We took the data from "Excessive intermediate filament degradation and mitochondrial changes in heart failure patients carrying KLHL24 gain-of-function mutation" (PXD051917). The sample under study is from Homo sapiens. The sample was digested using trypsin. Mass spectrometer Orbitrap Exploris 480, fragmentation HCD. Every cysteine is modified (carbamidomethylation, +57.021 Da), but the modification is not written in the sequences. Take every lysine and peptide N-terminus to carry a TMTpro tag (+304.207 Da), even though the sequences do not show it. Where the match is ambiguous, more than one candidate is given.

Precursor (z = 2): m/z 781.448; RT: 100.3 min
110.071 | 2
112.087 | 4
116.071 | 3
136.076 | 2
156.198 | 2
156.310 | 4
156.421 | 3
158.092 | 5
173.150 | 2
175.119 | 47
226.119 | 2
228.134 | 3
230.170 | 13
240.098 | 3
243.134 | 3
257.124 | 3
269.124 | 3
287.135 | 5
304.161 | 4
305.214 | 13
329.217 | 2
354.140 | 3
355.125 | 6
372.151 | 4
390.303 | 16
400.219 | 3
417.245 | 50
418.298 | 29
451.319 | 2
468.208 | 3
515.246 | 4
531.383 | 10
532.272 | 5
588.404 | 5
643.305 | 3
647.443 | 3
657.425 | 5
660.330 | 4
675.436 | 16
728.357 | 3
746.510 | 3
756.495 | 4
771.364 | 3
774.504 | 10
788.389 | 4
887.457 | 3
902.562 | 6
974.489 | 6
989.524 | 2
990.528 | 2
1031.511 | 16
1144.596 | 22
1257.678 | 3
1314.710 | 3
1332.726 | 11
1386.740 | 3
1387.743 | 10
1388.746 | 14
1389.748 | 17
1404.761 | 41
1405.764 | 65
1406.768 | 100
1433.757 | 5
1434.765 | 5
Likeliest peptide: LLGSVQQDLER [firm, 99%]
Elemental formula: C61[13C]7H117N17[15N]2O22; Calculated monoisotopic mass: 1560.8796 Da; Neutral mass: 1560.881 Da; Order taken from the database: none
Interpreted peaks: y3 at 417.245 | y1 at 175.119 | b1 at 418.298 | y10 at 1144.596 | a1 at 390.303 | b4 at 675.436 | y9 at 1031.511 | intact tag at 305.214 | b5 at 774.504 | b2 at 531.383 | y8 at 974.489 | b6 at 902.562 | y2-17 at 287.135 | b3 at 588.404 | y1-17 at 158.092 | y4 at 532.272 | b4-18 at 657.425 | y6 at 788.389 | y2 at 304.161 | y4-17 at 515.246 | int(QQD) at 372.151 | b5-18 at 756.495 | imm R-17 at 112.087 | y5 at 660.330 | int(QQ) at 257.124 | y3-17 at 400.219 | int(VQ) at 228.134 | int(LE) at 243.134 | y7 at 887.457 | y5-17 at 643.305 | y6-17 at 771.364 | a4 at 647.443 | a5 at 746.510